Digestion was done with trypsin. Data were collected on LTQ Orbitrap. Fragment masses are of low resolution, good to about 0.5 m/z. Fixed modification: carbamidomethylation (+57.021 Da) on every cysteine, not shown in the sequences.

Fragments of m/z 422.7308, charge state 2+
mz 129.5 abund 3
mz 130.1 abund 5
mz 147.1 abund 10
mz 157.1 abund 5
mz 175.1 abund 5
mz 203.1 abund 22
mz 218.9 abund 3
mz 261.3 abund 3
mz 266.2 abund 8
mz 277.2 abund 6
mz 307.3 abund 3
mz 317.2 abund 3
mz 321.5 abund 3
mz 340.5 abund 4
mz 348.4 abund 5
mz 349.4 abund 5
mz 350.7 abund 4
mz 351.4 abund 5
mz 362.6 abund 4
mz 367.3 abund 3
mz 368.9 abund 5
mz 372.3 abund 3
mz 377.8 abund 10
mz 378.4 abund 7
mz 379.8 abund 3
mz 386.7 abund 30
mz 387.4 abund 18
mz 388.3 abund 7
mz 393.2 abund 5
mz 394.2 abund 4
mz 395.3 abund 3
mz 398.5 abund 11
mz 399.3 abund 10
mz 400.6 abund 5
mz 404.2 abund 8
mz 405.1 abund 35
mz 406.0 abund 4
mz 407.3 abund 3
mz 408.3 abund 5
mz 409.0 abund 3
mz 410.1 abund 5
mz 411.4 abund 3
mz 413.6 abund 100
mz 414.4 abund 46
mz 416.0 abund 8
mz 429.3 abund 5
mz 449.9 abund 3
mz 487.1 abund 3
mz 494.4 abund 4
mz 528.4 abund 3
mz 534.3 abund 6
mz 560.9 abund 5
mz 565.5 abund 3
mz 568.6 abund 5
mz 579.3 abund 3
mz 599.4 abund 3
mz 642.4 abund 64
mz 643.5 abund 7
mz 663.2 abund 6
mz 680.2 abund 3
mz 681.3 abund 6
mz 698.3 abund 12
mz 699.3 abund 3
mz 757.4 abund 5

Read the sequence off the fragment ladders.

Precursor m/z = 422.7308, charge = 2+, neutral mass = 843.447 Da.

Reading the y ions from the C-terminus, with water plus a proton (19.018) as the start:
y2 266.2: +247.2 = possibly C(+57.02) + S (order not shown)
y3 429.3: +163.1 = Y
y4 528.4: +99.1 = V
y5 642.4: +114.0 = N
y6 757.4: +115.0 = D
End of the y ladder to MH+: 87.1 = S

b series read N-terminus first; origin at a proton (1.007):
b2 203.1: +202.1 = possibly A + M, or D + S, or T + T (order not shown)
b3 317.2: +114.1 = N
b4 416.0: +98.8 = V
b5 579.3: +163.3 = Y
MH+ minus water minus the last b ion: 247.1 = possibly C(+57.02) + S (order not shown)

Sequence with mass gaps: SDNVY[247.2 Da].

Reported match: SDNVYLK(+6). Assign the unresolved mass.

LK(+6) weighs 247.199, for the gap of 247.2.
The whole peptide comes to 843.443 Da, against 843.447 measured.

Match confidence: 0.98
Interpreted peaks:
a2+	175.1
b2+	203.1
y2+	266.2
b3+	317.2
b4-NH3+	399.3
parent-H2O++	413.6
b4+	416.0
y3+	429.3
y4+	528.4
b5+	579.3
y5+	642.4
y5+ isotope	643.5
y6+	757.4